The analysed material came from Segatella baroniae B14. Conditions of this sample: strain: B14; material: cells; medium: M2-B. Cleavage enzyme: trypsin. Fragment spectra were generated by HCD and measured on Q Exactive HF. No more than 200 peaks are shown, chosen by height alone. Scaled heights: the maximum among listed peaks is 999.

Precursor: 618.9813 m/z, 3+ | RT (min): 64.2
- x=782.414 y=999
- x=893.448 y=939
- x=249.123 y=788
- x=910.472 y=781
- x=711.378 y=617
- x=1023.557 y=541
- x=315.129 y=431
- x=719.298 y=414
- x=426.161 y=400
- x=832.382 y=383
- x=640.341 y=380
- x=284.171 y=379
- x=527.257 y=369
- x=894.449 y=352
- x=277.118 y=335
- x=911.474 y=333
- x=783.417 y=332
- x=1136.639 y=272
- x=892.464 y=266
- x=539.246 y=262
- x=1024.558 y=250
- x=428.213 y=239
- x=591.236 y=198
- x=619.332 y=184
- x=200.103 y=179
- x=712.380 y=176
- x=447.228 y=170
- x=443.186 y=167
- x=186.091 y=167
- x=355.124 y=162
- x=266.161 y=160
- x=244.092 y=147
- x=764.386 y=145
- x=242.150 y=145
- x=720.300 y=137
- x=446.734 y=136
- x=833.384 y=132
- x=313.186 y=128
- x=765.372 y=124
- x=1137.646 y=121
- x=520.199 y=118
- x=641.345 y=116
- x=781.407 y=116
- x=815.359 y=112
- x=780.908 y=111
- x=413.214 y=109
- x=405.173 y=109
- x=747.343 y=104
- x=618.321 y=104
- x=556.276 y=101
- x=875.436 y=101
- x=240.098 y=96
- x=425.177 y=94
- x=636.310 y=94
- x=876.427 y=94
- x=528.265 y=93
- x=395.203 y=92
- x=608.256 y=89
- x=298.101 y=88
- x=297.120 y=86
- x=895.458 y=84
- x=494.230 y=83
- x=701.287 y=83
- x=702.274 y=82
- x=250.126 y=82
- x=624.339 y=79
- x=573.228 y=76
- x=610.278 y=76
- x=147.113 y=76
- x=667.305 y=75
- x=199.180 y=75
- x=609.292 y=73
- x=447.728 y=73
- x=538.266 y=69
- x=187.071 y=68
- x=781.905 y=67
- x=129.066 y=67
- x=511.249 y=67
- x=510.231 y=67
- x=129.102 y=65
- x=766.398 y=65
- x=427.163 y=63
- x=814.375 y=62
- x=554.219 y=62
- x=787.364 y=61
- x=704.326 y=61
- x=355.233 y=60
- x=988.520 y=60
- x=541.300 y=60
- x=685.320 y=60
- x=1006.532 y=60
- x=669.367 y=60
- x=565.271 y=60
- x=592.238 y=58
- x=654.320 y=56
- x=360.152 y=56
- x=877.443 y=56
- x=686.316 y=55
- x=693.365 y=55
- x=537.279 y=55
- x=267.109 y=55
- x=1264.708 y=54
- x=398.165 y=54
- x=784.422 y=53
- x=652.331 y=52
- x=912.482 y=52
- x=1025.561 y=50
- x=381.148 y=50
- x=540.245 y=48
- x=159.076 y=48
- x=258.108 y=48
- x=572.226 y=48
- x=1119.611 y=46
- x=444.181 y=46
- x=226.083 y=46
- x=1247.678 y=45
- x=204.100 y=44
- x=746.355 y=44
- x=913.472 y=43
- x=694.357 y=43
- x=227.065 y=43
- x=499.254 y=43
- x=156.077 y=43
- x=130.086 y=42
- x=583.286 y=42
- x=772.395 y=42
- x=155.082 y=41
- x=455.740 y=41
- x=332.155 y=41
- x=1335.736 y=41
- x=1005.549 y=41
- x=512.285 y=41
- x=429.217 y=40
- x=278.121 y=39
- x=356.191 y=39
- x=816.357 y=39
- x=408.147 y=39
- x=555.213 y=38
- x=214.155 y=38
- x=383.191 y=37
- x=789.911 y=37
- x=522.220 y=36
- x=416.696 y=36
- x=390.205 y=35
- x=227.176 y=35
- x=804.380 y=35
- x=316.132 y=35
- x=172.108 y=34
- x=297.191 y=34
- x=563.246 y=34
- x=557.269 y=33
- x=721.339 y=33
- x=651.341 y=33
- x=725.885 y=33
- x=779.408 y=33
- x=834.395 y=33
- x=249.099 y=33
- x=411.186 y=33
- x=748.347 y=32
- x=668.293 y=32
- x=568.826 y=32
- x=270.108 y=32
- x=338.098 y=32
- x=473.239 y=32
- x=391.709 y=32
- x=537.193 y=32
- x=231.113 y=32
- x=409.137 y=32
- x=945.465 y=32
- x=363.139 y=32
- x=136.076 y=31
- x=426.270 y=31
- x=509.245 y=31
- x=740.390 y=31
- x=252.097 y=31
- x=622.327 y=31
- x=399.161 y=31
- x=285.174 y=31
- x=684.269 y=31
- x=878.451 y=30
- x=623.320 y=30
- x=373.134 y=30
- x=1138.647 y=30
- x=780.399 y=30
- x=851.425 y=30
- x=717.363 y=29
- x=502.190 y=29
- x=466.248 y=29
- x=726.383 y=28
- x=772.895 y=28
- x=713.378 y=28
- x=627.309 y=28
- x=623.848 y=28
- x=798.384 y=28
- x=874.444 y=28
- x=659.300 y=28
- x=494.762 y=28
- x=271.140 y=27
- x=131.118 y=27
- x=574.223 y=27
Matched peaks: 147.11 is y1+; 284.17 is y2+; 413.21 is y3+; 527.26 is y4+; 640.34 is y5+; 711.38 is y6+; 356.19 is y6++; 782.41 is y7+; 391.71 is y7++; 910.47 is y8+; 455.74 is y8++; 1023.56 is y9+; 512.29 is y9++; 1136.64 is y10+; 568.83 is y10++; 1264.71 is y11+; 1335.74 is y12+; 725.89 is y13++; 789.91 is y14++; 277.12 is b2+; 405.17 is b3+; 520.20 is b4+; 591.24 is b5+; 719.30 is b6+; 832.38 is b7+; 945.47 is b8+; 129.10 is y1-H2O+; 130.09 is y1-NH3+; 266.16 is y2-H2O+; 395.20 is y3-H2O+; 509.25 is y4-H2O+; 510.23 is y4-NH3+; 622.33 is y5-H2O+; 623.32 is y5-NH3+; 693.37 is y6-H2O+; 694.36 is y6-NH3+; 892.46 is y8-H2O+; 893.45 is y8-NH3+; 446.73 is y8-H2O++; 447.23 is y8-NH3++; 1005.55 is y9-H2O+; 1006.53 is y9-NH3+; 1119.61 is y10-NH3+; 1247.68 is y11-NH3+; 623.85 is y11-H2O++; 624.34 is y11-NH3++; 780.91 is y14-H2O++; 781.41 is y14-NH3++; 502.19 is b4-H2O+; 573.23 is b5-H2O+; 701.29 is b6-H2O+; 702.27 is b6-NH3+; 814.38 is b7-H2O+; 815.36 is b7-NH3+; 249.12 is a2+; 563.25 is a5+; 159.08 is int(DA-CO); 172.11 is int(AQ-CO); 187.07 is int(DA); 199.18 is int(LI-CO); 200.10 is int(AQ); 214.16 is int(QL-CO); 227.18 is int(LI); 240.10 is int(EQ-H2O); 242.15 is int(QL); 244.09 is int(QD); 249.10 is int(EH-H2O); 258.11 is int(EQ); 267.11 is int(EH); 271.14 is int(QAA); 313.19 is int(AQL); 315.13 is int(QDA); 355.12 is int(EQD-H2O); 355.23 is int(QLI); 363.14 is int(NEH-H2O); 373.13 is int(EQD); 381.15 is int(NEH); 426.27 is int(AQLI); 428.21 is int(DAQL); 443.19 is int(QDAQ); 250.13 is a2+ isotope; 278.12 is b2+ isotope; 285.17 is y2+ isotope; 316.13 is int(QDA) isotope; 429.22 is int(DAQL) isotope; 447.73 is y8-NH3++ isotope; 528.27 is y4+ isotope; 592.24 is b5+ isotope; 641.35 is y5+ isotope; 712.38 is y6+ isotope; 713.38 is y6+ 2nd isotope; 720.30 is b6+ isotope; 726.38 is y13++ isotope; 781.91 is y14-NH3++ isotope; 783.42 is y7+ isotope; 784.42 is y7+ 2nd isotope; 816.36 is b7-NH3+ isotope; 833.38 is b7+ isotope; 834.40 is b7+ 2nd isotope; 894.45 is y8-NH3+ isotope; 895.46 is y8-NH3+ 2nd isotope; 911.47 is y8+ isotope; 912.48 is y8+ 2nd isotope; 1024.56 is y9+ isotope; 1025.56 is y9+ 2nd isotope; 1137.65 is y10+ isotope; 1138.65 is y10+ 2nd isotope
Candidates: {"FEQDAQLIQAALNEHK": 0.99}
PTMs: none
Elemental formula: C81H127N23O27
Bond coverage: 14 of 15
From protein: Uncharacterized protein (PBR_1829, D8DUS7)
Residues: 29-44
Protein's organism: Segatella baroniae
Neutral mass: 1853.922 Da